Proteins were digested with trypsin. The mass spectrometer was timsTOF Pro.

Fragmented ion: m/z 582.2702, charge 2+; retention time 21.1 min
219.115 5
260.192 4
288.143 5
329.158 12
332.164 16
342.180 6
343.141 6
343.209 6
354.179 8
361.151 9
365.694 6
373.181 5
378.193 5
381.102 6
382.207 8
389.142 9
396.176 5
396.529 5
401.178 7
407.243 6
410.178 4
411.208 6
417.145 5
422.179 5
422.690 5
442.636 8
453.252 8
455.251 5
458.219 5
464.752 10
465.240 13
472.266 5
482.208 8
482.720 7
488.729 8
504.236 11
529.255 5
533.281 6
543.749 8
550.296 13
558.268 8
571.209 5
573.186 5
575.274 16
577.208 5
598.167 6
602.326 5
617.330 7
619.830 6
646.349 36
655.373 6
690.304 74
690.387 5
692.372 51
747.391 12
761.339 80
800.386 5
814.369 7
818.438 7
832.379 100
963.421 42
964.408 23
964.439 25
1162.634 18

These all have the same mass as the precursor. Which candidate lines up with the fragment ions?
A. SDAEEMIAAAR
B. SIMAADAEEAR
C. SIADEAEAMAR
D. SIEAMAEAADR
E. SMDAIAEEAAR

Choice B (SIMAADAEEAR).

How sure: 0.99
Peak identities:
832.379	y8
761.339	y7
690.304	y6
963.421	y9
575.274	y5
332.164	b3
504.236	y4
482.208	y9^2
814.369	y8-H2O
288.143	y5^2